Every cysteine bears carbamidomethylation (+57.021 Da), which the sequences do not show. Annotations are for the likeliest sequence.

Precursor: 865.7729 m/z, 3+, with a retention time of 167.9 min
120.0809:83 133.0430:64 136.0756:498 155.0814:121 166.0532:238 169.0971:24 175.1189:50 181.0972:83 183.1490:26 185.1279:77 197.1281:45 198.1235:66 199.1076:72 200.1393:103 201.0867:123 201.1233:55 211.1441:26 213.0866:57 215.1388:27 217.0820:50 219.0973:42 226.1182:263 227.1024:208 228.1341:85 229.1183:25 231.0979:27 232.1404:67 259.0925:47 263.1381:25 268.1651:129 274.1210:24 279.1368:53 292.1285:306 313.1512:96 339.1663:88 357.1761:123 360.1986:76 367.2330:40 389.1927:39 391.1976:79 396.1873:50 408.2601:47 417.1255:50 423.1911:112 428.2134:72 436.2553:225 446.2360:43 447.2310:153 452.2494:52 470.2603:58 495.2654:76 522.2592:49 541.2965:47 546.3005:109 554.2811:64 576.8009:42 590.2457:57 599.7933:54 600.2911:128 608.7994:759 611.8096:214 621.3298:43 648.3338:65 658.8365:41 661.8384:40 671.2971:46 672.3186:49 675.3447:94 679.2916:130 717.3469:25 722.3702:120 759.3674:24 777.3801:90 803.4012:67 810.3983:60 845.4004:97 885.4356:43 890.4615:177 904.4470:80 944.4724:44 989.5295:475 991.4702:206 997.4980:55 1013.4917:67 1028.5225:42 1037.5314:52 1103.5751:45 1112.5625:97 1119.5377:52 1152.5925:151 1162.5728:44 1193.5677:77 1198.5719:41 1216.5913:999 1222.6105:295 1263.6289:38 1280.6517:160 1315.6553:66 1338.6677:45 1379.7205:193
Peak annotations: y1 = 175.1189, y2 = 232.1404, y4 = 360.1986, y5 = 447.2310, y6 = 546.3005, y7 = 675.3447, y8 = 803.4012, y9 = 904.4470, y11 = 1119.5377, y12 = 1216.5913, y12^2 = 608.7994, y13 = 1315.6553, b2 = 155.0814, b3 = 268.1651, b5 = 436.2553, b7 = 648.3338, b8 = 777.3801, b9 = 890.4615, b10 = 989.5295, b11 = 1152.5925, b12 = 1280.6517, b13 = 1379.7205, y12-H2O = 1198.5719, y12-H2O^2 = 599.7933, y12-NH3^2 = 600.2911, b8-H2O = 759.3674, b12-NH3 = 1263.6289, a5 = 408.2601, int PA = 169.0971, int LP-CO = 183.1490, int VP = 197.1281, int PQ-CO = 198.1235, int QV-CO = 200.1393, int EV-CO = 201.1233, int LP = 211.1441, int PD = 213.0866, int PQ = 226.1182, int QV = 228.1341, int EV = 229.1183, int VY = 263.1381, int YQ = 292.1285, int PQS = 313.1512, int QEV-H2O = 339.1663, int QEV = 357.1761, int VYQ = 391.1976, int PDELV = 554.2811, int PQSTQE = 671.2971, int PDELVY = 717.3469, immonium Y = 136.0756
Peptide: PGLPAPDELVYQVPQSTQEVSGAGR, probability 99%
Mods: none
Formula: C113H179N31O39
Calculated mass: 2594.2976 Da
Precursor error: -0.3 ppm
Protein: Discoidin, CUB and LCCL domain-containing protein 2 (DCBLD2, Q96PD2)

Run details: The origin of the sample is Homo sapiens. Experimental condition: strain: RPE-1; material: cells; time: 2 h chase. The peptides come from proteins digested with trypsin. The fragments were produced by HCD.